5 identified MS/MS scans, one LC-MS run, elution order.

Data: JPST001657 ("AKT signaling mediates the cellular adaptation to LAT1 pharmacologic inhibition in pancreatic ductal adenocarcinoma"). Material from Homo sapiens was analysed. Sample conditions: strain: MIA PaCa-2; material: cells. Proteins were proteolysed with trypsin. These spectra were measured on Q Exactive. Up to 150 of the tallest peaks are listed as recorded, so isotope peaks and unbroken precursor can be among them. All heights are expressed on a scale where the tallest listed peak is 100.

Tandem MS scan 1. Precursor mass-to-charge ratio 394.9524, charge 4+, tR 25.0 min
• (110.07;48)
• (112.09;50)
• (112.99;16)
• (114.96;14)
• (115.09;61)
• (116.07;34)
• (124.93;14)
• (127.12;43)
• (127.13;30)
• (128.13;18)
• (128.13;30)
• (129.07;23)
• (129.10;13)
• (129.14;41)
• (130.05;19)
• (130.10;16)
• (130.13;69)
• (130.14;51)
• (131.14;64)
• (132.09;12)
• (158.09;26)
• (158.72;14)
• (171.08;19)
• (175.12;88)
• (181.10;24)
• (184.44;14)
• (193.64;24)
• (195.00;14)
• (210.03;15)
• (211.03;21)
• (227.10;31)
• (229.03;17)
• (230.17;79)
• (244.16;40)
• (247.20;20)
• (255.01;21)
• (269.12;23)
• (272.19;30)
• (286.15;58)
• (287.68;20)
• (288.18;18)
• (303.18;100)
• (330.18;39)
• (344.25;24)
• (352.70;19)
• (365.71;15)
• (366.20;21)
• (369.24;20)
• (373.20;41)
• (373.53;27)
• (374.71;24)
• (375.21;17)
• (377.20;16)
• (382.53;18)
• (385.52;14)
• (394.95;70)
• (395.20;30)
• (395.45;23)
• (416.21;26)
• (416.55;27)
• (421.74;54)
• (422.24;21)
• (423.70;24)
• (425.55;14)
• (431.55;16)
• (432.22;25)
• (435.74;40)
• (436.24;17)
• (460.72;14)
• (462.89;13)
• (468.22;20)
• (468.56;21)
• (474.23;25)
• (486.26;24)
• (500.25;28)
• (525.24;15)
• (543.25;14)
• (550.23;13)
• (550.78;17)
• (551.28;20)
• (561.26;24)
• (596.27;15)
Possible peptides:
- [+229.1629]-RESEREEEQR - strong, 95%
Cleavages seen: 6 of 9; Order not shown by the fragments: E2-E4, R5-E6
Fragment ions: 112.09 (imm(R-NH3)), 127.12 (tag reporter), 127.13 (tag reporter), 128.13 (tag reporter), 128.13 (tag reporter), 129.14 (tag reporter), 130.13 (tag reporter), 130.14 (tag reporter), 131.14 (tag reporter), 158.09 (y1-NH3), 175.12 (y1), 193.64 (b1++), 230.17 (intact tag), 286.15 (y2-NH3), 303.18 (y2), 366.20 (b4++), 382.53 (b7+++), 394.95 (precursor++++), 395.20 (precursor++++ iso1), 395.45 (precursor++++ iso2), 423.70 (y6++), 425.55 (b8+++), 432.22 (y3), 435.74 (b5-NH3++), 436.24 (b5-NH3++ iso1), 500.25 (b6-NH3++), 543.25 (y4-H2O), 561.26 (y4), 596.27 (y9++)

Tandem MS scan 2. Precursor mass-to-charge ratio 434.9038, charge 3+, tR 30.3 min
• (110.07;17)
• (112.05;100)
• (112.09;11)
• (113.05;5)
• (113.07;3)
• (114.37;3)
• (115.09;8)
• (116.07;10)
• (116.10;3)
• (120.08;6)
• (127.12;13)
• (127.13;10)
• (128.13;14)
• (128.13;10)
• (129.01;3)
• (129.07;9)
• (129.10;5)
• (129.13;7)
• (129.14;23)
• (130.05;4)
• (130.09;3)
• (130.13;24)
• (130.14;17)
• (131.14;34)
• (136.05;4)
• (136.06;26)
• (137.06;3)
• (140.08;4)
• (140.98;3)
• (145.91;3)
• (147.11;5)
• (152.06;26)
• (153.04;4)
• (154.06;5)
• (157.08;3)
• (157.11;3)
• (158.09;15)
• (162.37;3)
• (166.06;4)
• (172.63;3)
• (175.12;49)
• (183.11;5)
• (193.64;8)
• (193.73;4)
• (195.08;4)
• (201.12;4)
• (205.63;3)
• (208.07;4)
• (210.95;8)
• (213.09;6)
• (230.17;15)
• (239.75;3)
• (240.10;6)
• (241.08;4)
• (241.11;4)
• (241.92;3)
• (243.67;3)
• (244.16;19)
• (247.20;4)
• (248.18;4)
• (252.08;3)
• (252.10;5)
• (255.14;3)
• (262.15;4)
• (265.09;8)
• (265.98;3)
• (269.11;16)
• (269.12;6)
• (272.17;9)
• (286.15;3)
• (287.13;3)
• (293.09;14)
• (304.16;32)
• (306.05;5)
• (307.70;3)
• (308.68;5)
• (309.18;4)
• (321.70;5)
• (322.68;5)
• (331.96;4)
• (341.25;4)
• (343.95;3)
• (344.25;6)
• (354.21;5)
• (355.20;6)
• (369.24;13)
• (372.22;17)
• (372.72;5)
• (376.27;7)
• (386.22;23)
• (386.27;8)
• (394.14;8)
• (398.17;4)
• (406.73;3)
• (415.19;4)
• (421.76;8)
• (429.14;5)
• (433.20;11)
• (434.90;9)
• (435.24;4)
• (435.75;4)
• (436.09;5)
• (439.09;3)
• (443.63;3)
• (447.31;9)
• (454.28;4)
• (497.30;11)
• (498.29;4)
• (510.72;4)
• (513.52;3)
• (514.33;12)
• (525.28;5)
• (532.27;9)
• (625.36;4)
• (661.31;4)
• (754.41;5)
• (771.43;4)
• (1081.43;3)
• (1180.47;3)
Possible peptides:
- [+229.1629]-RQQEVEER - very strong, 99%
Cleavages seen: 7 of 7; Order not shown by the fragments: none
Fragment ions: 112.09 (imm(R-NH3)), 127.12 (tag reporter), 127.13 (tag reporter), 128.13 (tag reporter), 128.13 (tag reporter), 129.13 (tag reporter), 129.14 (tag reporter), 130.13 (tag reporter), 130.14 (tag reporter), 131.14 (tag reporter), 157.11 (y1-H2O), 158.09 (y1-NH3), 175.12 (y1), 193.64 (b1++), 230.17 (intact tag), 286.15 (y2-H2O), 287.13 (y2-NH3), 304.16 (y2), 321.70 (b3++), 386.22 (b4++), 386.27 (b1), 415.19 (y3-H2O), 433.20 (y3), 434.90 (precursor+++), 435.24 (precursor+++ iso1), 497.30 (b2-NH3), 514.33 (b2), 532.27 (y4), 625.36 (b3-NH3), 661.31 (y5), 754.41 (b4-NH3), 771.43 (b4)

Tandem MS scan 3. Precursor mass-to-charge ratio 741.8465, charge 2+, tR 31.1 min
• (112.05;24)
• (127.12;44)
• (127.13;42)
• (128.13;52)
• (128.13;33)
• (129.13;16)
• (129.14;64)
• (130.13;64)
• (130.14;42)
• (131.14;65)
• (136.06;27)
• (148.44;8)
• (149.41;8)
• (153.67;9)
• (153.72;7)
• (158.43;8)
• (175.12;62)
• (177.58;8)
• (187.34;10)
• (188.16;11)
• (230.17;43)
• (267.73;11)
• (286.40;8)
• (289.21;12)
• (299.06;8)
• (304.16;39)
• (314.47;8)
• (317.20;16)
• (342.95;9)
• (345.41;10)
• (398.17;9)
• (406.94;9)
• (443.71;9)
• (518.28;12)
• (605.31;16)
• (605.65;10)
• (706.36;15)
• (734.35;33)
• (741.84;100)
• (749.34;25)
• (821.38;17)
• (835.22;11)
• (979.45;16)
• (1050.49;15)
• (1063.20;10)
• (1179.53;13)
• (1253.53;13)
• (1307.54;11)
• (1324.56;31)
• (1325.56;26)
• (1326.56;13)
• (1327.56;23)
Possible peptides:
- [+229.1629]-SGSGSESTGAEER - very strong, 99%
Cleavages seen: 9 of 12; Order not shown by the fragments: G2-G4, T8-G9
Fragment ions: 127.12 (tag reporter), 127.13 (tag reporter), 128.13 (tag reporter), 128.13 (tag reporter), 129.13 (tag reporter), 129.14 (tag reporter), 130.13 (tag reporter), 130.14 (tag reporter), 131.14 (tag reporter), 175.12 (y1), 230.17 (intact tag), 289.21 (a1), 304.16 (y2), 317.20 (b1), 518.28 (b4), 605.31 (b5), 706.36 (a6), 734.35 (b6), 741.84 (precursor++), 749.34 (y7), 821.38 (b7), 979.45 (b9), 1050.49 (b10), 1179.53 (b11)

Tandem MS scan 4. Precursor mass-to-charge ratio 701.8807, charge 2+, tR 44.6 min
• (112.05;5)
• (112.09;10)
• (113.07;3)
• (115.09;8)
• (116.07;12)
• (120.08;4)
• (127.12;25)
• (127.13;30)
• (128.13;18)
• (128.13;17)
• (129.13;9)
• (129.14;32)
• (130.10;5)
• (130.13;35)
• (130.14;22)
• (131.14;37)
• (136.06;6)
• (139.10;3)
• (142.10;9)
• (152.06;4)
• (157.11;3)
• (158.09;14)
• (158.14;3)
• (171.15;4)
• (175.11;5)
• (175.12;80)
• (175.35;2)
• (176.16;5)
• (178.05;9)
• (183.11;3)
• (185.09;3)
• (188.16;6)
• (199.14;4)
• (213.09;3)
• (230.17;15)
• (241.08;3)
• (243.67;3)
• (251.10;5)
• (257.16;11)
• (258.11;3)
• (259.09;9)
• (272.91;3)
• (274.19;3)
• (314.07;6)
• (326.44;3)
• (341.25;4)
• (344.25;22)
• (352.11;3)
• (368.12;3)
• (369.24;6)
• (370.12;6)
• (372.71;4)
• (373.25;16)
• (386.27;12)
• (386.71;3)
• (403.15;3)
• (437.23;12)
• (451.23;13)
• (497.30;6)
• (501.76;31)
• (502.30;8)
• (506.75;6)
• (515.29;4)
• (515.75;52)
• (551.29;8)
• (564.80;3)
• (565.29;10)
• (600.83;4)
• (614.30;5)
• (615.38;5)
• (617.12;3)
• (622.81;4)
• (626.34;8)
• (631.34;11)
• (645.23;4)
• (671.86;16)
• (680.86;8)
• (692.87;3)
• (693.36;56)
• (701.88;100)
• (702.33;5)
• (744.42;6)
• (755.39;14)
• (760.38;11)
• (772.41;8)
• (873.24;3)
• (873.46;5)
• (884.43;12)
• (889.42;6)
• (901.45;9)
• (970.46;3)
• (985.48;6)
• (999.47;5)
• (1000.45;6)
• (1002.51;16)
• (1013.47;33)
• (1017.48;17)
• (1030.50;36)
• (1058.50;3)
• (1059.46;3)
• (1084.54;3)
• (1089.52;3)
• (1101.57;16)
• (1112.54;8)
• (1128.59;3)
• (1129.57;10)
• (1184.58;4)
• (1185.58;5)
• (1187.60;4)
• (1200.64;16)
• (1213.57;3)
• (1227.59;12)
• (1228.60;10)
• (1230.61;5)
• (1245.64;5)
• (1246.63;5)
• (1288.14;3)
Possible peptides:
- [+229.1629]-RQEEEEVVR - very strong, 99%
Cleavages seen: 8 of 8; Order not shown by the fragments: none
Fragment ions: 112.09 (imm(R-NH3)), 127.12 (tag reporter), 127.13 (tag reporter), 128.13 (tag reporter), 128.13 (tag reporter), 129.13 (tag reporter), 129.14 (tag reporter), 130.13 (tag reporter), 130.14 (tag reporter), 131.14 (tag reporter), 157.11 (y1-H2O), 158.09 (y1-NH3), 171.15 (internal VV-CO), 175.12 (y1), 199.14 (internal VV), 230.17 (intact tag), 241.08 (internal EE-H2O), 257.16 (y2-NH3), 258.11 (internal QE), 259.09 (internal EE), 274.19 (y2), 373.25 (y3), 386.27 (b1), 386.71 (b4++), 451.23 (b5++), 497.30 (b2-NH3), 502.30 (y4), 506.75 (b6-H2O++), 515.75 (b6++), 565.29 (b7++), 615.38 (a3), 626.34 (b3-NH3), 631.34 (y5), 692.87 (precursor-H2O++), 693.36 (precursor-NH3++), 701.88 (precursor++), 744.42 (a4), 755.39 (b4-NH3), 760.38 (y6), 772.41 (b4), 873.46 (a5), 884.43 (b5-NH3), 889.42 (y7), 901.45 (b5), 999.47 (y8-H2O), 1000.45 (y8-NH3), 1002.51 (a6), 1013.47 (b6-NH3), 1017.48 (y8), 1030.50 (b6), 1101.57 (a7), 1112.54 (b7-NH3), 1129.57 (b7)

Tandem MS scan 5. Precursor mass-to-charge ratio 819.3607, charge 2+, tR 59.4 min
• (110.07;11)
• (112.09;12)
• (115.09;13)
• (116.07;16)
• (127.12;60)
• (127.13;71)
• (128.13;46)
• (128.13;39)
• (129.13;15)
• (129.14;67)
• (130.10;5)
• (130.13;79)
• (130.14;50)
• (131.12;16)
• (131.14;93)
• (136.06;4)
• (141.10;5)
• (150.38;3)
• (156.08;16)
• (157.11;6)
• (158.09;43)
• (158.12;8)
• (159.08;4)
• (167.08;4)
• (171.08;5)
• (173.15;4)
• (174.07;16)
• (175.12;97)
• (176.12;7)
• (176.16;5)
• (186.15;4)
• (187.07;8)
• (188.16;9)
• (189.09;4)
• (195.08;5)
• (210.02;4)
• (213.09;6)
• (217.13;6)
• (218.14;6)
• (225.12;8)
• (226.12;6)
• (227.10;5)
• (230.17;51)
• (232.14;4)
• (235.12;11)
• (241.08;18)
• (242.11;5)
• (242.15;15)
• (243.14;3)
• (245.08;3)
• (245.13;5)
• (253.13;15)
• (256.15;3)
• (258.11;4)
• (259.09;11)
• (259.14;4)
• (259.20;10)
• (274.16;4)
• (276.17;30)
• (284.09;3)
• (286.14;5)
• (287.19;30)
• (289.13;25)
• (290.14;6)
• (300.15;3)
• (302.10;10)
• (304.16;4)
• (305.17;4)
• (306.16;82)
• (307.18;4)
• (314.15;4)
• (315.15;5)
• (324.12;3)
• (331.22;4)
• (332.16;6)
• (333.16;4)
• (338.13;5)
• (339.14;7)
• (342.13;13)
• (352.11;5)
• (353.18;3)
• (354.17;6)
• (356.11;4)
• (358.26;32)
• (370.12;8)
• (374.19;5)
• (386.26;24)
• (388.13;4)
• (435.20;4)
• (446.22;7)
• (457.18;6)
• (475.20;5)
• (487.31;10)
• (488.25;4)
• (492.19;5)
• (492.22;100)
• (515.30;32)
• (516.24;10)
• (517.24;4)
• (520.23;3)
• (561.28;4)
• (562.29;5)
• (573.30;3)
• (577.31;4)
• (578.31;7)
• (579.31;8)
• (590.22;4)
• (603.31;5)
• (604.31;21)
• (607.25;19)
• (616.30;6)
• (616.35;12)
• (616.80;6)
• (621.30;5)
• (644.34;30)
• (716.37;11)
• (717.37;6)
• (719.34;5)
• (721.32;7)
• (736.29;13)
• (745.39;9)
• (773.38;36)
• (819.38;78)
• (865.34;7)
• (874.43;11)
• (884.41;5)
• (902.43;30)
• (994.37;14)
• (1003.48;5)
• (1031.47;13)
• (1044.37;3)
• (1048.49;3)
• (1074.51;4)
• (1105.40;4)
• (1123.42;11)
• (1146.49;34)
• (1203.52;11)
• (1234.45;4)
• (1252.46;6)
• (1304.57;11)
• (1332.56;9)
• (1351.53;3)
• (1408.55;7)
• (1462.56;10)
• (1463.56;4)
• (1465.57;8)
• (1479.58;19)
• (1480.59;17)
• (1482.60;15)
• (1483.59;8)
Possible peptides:
- [+229.1629]-GVEEEEEDGEMR - very strong, 99%
Cleavages seen: 11 of 11; Order not shown by the fragments: none
Fragment ions: 112.09 (imm(R-NH3)), 127.12 (tag reporter), 127.13 (tag reporter), 128.13 (tag reporter), 128.13 (tag reporter), 129.13 (tag reporter), 129.14 (tag reporter), 130.13 (tag reporter), 130.14 (tag reporter), 131.14 (tag reporter), 157.11 (y1-H2O), 158.09 (y1-NH3), 159.08 (internal GE-CO), 175.12 (y1), 176.12 (y1 iso1), 187.07 (internal GE), 230.17 (intact tag), 241.08 (internal EE-H2O), 245.08 (internal ED), 259.09 (internal EE), 259.20 (a1), 284.09 (internal EDG-H2O), 287.19 (b1), 289.13 (y2-NH3), 302.10 (internal EDG), 306.16 (y2), 358.26 (a2), 370.12 (internal EEE-H2O), 386.26 (b2), 388.13 (internal EEE), 435.20 (y3), 475.20 (y4-NH3), 487.31 (a3), 492.22 (y4), 515.30 (b3), 590.22 (y5-NH3), 607.25 (y5), 616.35 (a4), 644.34 (b4), 736.29 (y6), 745.39 (a5), 773.38 (b5), 865.34 (y7), 874.43 (a6), 884.41 (b6-H2O), 902.43 (b6), 994.37 (y8), 1003.48 (a7), 1031.47 (b7), 1123.42 (y9), 1146.49 (b8), 1203.52 (b9), 1234.45 (y10-H2O), 1252.46 (y10), 1304.57 (a10), 1332.56 (b10), 1351.53 (y11)